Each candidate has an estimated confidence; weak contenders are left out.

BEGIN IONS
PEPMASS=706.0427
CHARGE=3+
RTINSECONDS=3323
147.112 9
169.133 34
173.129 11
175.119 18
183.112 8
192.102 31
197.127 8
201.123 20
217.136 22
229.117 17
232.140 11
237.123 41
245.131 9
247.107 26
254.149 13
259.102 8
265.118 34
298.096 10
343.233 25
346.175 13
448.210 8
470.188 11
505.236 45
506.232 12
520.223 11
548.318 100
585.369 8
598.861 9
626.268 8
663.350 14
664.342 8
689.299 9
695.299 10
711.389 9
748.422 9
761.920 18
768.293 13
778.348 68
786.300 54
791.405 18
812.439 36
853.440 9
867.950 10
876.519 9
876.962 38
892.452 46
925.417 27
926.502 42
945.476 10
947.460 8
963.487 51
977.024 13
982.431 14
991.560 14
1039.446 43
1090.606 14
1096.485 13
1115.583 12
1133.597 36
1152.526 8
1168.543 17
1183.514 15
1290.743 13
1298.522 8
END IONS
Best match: YTVETTMSLVDKYGGKPVK [90%]
Mods: none; Molecular formula: C95H154N22O30S; Theoretical neutral mass: 2115.0922 Da; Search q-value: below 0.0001; Observed mass: 2115.106 Da
Fragment annotation: 147.112 (y1); 237.123 (a2); 247.107 (b2-18); 265.118 (b2); 343.233 (y3); 346.175 (b3-18); 585.369 (y6); 711.389 (y13^2+); 748.422 (y7); 761.920 (y14^2+); 812.439 (y15^2+); 867.950 (y16-18^2+); 876.519 (y8); 876.962 (y16^2+); 926.502 (y17^2+); 977.024 (y18^2+); 991.560 (y9); 1090.606 (y10); 1290.743 (y12)
Likely interfering peptide: C[Carbamidomethyl]HLNTC[Carbamidomethyl]PVGIATQDPYLR (3+, m/z 705.68): 175.119 (y1); 298.096 (b2); 548.318 (y4); 626.268 (b5); 786.300 (b6); 791.405 (y6); 892.452 (y7); 963.487 (y8); 1039.446 (b9); 1133.597 (y10); 1152.526 (b10)

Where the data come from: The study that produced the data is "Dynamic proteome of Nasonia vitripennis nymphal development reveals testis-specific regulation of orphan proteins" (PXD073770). The sample analysed here came from Nasonia vitripennis. The protease used was trypsin. The data come from Q Exactive HF.